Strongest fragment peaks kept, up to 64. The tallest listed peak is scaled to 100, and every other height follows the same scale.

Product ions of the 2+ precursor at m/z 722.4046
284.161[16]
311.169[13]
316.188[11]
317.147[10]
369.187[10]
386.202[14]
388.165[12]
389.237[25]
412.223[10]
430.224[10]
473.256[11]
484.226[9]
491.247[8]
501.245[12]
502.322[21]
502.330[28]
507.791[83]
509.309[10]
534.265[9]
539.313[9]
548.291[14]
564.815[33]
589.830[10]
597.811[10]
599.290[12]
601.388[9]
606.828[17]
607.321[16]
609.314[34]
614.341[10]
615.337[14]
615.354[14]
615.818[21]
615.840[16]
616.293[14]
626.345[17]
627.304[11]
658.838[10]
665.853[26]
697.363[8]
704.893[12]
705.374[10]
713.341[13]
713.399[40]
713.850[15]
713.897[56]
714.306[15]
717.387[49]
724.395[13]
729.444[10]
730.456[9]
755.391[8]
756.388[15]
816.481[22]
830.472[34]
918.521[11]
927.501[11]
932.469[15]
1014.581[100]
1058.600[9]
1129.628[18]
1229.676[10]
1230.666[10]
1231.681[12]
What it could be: {"TLTNPTSQVLEIK": "almost certain"}
Modifications: none
Elemental formula: C63H110N16O22
Monoisotopic mass: 1442.7981 Da
Precursor error: -2.4 ppm
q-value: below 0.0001
Source protein: Ribonuclease Z (rnz_2, A0AAC9GIZ5)
Neutral mass: 1442.795 Da
Residues whose order the peaks leave open: T1-L2, P5-T6, E11-K13
Annotated peaks: 316.19 -> b3 | 389.24 -> y3 | 412.22 -> b4-18 | 430.22 -> b4 | 502.32 -> y4 | 507.79 -> y9^2+ | 564.82 -> y10^2+ | 601.39 -> y5 | 606.83 -> y11-17^2+ | 615.34 -> y11^2+ | 615.84 -> y11^2+ iso1 | 626.35 -> PTSQVL internal | 713.40 -> prec-18^2+ | 713.90 -> prec-17^2+ | 729.44 -> y6 | 816.48 -> y7 | 1014.58 -> y9 | 1229.68 -> y11

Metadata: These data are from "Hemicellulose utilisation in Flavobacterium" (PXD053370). organism=Flavobacterium sp. F52. Experimental condition: strain: DSM2064 (UW101); material: whole cells; medium: minimal A medium with xyloglucan. Enzymatic digestion was performed using trypsin. Run on Orbitrap Fusion.